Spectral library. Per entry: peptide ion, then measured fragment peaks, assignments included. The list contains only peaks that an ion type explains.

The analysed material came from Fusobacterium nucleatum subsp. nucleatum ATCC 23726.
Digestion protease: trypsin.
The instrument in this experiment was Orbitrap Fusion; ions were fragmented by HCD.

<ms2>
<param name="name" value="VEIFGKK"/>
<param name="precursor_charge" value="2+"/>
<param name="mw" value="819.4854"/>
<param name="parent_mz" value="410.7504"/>
<x>102.055 120.081 129.102 130.086 147.113 201.124 229.119 257.198 275.208 332.230 333.193 479.298 489.271 592.382 703.415 721.425</x>
<rel_int>12 21 100 26 47 65 39 5 17 29 15 41 3 20 5 14</rel_int>
<ann>"imm E" "imm F" "y1-H2O" "y1-NH3" "y1" "a2" "b2" "y2-H2O" "y2" "y3" "int. FGK" "y4" "b4" "y5" "y6-H2O" "y6"</ann>
</ms2>
Conf.: very high

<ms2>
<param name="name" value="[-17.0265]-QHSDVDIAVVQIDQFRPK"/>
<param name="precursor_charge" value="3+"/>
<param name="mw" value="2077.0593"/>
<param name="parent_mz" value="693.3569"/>
<x>221.104 249.099 300.156 336.131 357.178 451.158 522.231 550.227 647.243 665.254 675.395 750.343 778.338 790.422 831.366 849.375 948.444 1014.541 1031.566 1130.633</x>
<rel_int>19 29 11 12 10 30 16 26 13 100 37 16 51 51 11 73 21 16 50 37</rel_int>
<ann>"a2" "b2" "int. DIA" "b3" "int. QID" "b4" "a5" "b5" "b6-H2O" "b6" "y5" "a7" "b7" "y6" "b8-H2O" "b8" "b9" "y8-NH3" "y8" "y9"</ann>
</ms2>
Conf.: high

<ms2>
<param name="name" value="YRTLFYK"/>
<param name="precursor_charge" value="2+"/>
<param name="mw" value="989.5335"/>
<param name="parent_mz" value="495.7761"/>
<x>112.087 120.081 129.102 130.086 136.076 147.113 303.146 310.177 320.173 404.194 421.220 506.310 534.305 653.378 681.373 816.442 844.437</x>
<rel_int>6 52 69 51 100 52 16 21 9 8 14 17 43 67 77 48 15</rel_int>
<ann>"imm R-NH3" "imm F" "y1-H2O" "y1-NH3" "imm Y" "y1" "b2-NH3" "y2" "b2" "b3-NH3" "b3" "a4" "b4" "a5" "b5" "a6" "b6"</ann>
</ms2>
Conf.: very high

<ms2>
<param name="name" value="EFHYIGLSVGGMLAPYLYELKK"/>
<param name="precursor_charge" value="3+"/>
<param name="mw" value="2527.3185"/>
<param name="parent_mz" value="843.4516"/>
<x>171.113 201.124 233.129 242.187 243.134 261.124 277.155 284.197 293.114 374.208 388.293 396.167 406.198 414.178 517.336 527.303 537.271 559.232 577.242 666.315 680.399 690.327 747.347 779.400 793.484 832.437 860.433 929.453 947.463 956.544 1028.521 1053.600 1124.636 1132.578 1142.559 1160.575 1237.721 1291.616</x>
<rel_int>17 11 32 15 11 33 11 16 16 30 13 16 18 42 17 23 10 14 35 34 22 28 28 31 28 11 34 24 24 27 13 100 37 10 11 65 14 20</rel_int>
<ann>"int. IG" "int. LS" "int. PY-CO" "int. LK" "int. EL" "int. PY" "int. YI" "int. IGL" "int. YE" "int. PYL" "y3" "b3-H2O" "int. LYE" "b3" "y4" "y8^2" "int. PYLY" "b4-H2O" "b4" "int. PYLYE" "y5" "b5" "b6" "int. PYLYEL" "y6" "a7" "b7" "b8-H2O" "b8" "y7" "b9-H2O" "y8" "y9" "a11" "b11-H2O" "b11" "y10" "b12"</ann>
</ms2>
Conf.: very high

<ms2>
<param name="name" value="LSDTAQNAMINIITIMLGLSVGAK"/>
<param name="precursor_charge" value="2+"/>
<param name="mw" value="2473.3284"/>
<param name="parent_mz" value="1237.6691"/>
<x>201.124 228.135 275.171 298.140 341.220 359.175 374.239 375.150 399.189 417.198 461.272 631.378 713.311 744.463 784.351 801.377 875.504 988.586 1089.633 1202.717 1315.802 1429.847</x>
<rel_int>36 57 43 23 26 29 33 28 23 35 64 95 25 47 34 33 100 40 59 60 36 60</rel_int>
<ann>"b2" "int. VGA" "y3" "b3-H2O" "int. INI" "int. MIN" "y4" "int. SDTA" "b4-H2O" "b4" "y5" "y7" "b7-NH3" "y8" "b8-NH3" "b8" "y9" "y10" "y11" "y12" "y13" "y14"</ann>
</ms2>
Conf.: very high